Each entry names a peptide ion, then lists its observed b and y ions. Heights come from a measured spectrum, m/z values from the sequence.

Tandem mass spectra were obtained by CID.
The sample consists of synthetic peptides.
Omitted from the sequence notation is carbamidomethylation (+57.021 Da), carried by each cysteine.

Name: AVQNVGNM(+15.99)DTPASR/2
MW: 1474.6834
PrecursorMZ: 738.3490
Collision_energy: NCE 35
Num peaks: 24
262.15 5 y2
299.17 4 b3
333.19 1 y3
413.21 10 b4
430.24 85 y4
512.28 37 b5
531.29 13 y5
532.25 4 y10(2+)
569.30 3 b6
589.27 3 y11(2+)
646.32 12 y6
653.30 44 y12(2+)
683.35 3 b7
793.35 7 y7
830.38 4 b8
907.39 13 y8
945.41 7 b9
964.42 100 y9
1046.46 33 b10
1063.48 14 y10
1177.53 14 y11
1214.55 6 b12
1301.58 3 b13
1305.59 2 y12

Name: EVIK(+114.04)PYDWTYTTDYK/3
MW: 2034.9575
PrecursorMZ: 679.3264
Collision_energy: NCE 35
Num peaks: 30
229.12 4 b2
310.18 8 y2
314.15 1 y5(2+)
341.20 1 b5(2+)
342.20 3 b3
395.68 5 y6(2+)
425.20 4 y3
446.21 6 y7(2+)
526.25 8 y4
539.25 11 y8(2+)
573.28 4 b8(2+)
584.34 5 b4
596.76 7 y9(2+)
623.81 6 b9(2+)
627.30 25 y5
705.34 2 b10(2+)
726.82 100 y11(2+)
755.86 2 b11(2+)
790.36 39 y6
806.39 2 b12(2+)
844.46 2 b6
847.89 42 y12(2+)
863.90 4 b13(2+)
891.41 16 y7
904.43 18 y13(2+)
945.43 1 b14(2+)
953.96 1 y14(2+)
959.48 2 b7
1077.49 3 y8
1192.52 2 y9

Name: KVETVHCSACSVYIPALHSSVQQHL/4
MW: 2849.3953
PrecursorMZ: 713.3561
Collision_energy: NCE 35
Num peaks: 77
228.17 1 b2
263.14 1 y4(2+)
269.16 10 y2
312.49 1 y8(3+)
312.68 1 y5(2+)
338.17 1 b9(3+)
347.70 5 b6(2+)
350.19 3 y9(3+)
356.19 2 y6(2+)
357.21 4 b3
391.51 1 b10(3+)
397.22 3 y3
399.71 1 y7(2+)
406.22 1 y11(3+)
427.71 6 b7(2+)
453.54 3 b12(3+)
458.26 2 b4
468.24 16 y8(2+)
471.23 7 b8(2+)
498.27 10 y13(3+)
506.75 11 b9(2+)
507.90 6 b13(3+)
524.78 4 y9(2+)
525.28 9 y4
531.29 3 y14(3+)
545.59 2 b14(3+)
557.33 10 b5
560.30 2 y10(2+)
577.94 11 b15(3+)
586.76 25 b10(2+)
601.62 6 b16(3+)
608.83 57 y11(2+)
613.65 15 y16(3+)
624.35 8 y5
630.28 19 b11(2+)
639.32 7 b17(3+)
665.37 39 y12(2+)
666.34 20 y18(3+)
679.81 32 b12(2+)
685.00 45 b18(3+)
694.39 22 b6
743.03 3 b20(3+)
746.90 71 y13(2+)
761.34 37 b13(2+)
765.36 21 y20(3+)
776.05 3 b21(3+)
796.43 24 y14(2+)
798.41 39 y7
817.89 55 b14(2+)
818.73 20 b22(3+)
832.07 10 y22(3+)
839.95 43 y15(2+)
854.42 5 b7
861.42 12 b23(3+)
866.41 5 b15(2+)
875.08 48 y23(3+)
901.93 25 b16(2+)
908.11 100 y24(3+)
919.96 36 y16(2+)
935.47 21 y8
941.45 9 b8
955.48 22 y17(2+)
958.47 18 b17(2+)
999.00 5 y18(2+)
1012.49 6 b9
1048.55 5 y9
1070.52 3 b19(2+)
1079.01 5 y19(2+)
1114.04 2 b20(2+)
1119.59 2 y10
1147.54 2 y20(2+)
1163.57 4 b21(2+)
1172.52 2 b10
1216.64 30 y11
1227.60 6 b22(2+)
1329.73 2 y12
1492.79 2 y13

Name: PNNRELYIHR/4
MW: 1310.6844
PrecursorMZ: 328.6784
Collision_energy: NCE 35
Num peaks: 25
156.59 11 y2(2+)
175.12 27 y1
212.10 7 b2
213.13 9 y3(2+)
234.47 2 y5(3+)
241.63 4 b4(2+)
277.49 4 y6(3+)
294.67 13 y4(2+)
306.15 7 b5(2+)
312.18 93 y2
351.21 9 y5(2+)
362.69 28 b6(2+)
367.54 30 y8(3+)
379.86 8 b9(3+)
405.55 100 y9(3+)
415.73 3 y6(2+)
425.26 32 y3
444.22 36 b7(2+)
482.25 2 b4
493.78 3 y7(2+)
500.76 2 b8(2+)
550.80 6 y8(2+)
588.33 13 y4
611.29 3 b5
724.37 2 b6

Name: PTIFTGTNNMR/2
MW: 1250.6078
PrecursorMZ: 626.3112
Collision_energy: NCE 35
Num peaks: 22
199.11 8 b2
306.16 2 y2
312.19 13 b3
346.66 4 y6(2+)
420.20 4 y3
459.26 12 b4
470.72 3 y8(2+)
527.26 4 y9(2+)
534.25 12 y4
560.31 15 b5
577.78 2 y10(2+)
617.33 23 b6
635.29 16 y5
692.31 90 y6
718.38 2 b7
793.36 93 y7
832.42 1 b8
940.43 100 y8
946.46 2 b9
1053.51 47 y9
1077.50 2 b10
1154.56 10 y10

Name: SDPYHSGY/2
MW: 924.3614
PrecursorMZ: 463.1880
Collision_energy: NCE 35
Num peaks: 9
182.08 7 y1
203.07 17 b2
326.13 1 y3
362.16 100 y6(2+)
372.65 6 b7(2+)
600.24 2 b5
626.26 2 y5
723.31 46 y6
744.29 3 b7

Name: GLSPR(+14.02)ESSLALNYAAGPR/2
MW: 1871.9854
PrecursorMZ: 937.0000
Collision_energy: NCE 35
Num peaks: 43
272.17 2 y2
329.19 9 y3
400.23 9 y4
466.75 3 y9(2+)
471.27 14 y5
506.77 7 b10(2+)
523.29 2 y10(2+)
525.31 9 b5
563.32 4 b11(2+)
566.81 6 y11(2+)
610.33 4 y12(2+)
620.34 5 b12(2+)
634.33 28 y6
654.36 17 b6
701.87 11 b13(2+)
737.39 8 b14(2+)
741.39 10 b7
748.37 40 y7
759.90 5 y14(2+)
772.91 6 b15(2+)
801.42 9 b16(2+)
808.43 100 y15(2+)
828.42 20 b8
849.94 3 b17(2+)
851.95 18 y16(2+)
861.46 42 y8
908.49 8 y17(2+)
932.49 23 y9
941.51 3 b9
1012.54 14 b10
1045.58 33 y10
1125.63 19 b11
1132.61 45 y11
1219.64 97 y12
1239.67 32 b12
1348.69 76 y13
1402.73 12 b13
1473.77 23 b14
1518.80 2 y14
1544.81 32 b15
1601.83 21 b16
1698.88 5 b17
1702.89 7 y16

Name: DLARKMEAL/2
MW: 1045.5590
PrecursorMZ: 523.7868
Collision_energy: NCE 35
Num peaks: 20
203.14 5 y2
228.63 4 b4(2+)
229.12 12 b2
300.16 2 b3
332.18 4 y3
358.20 5 b6(2+)
374.21 3 y6(2+)
409.73 26 y7(2+)
422.72 19 b7(2+)
456.26 9 b4
458.24 59 b8(2+)
463.22 5 y4
466.27 100 y8(2+)
584.35 11 b5
591.32 4 y5
715.39 14 b6
747.42 4 y6
818.46 10 y7
844.43 13 b7
915.47 7 b8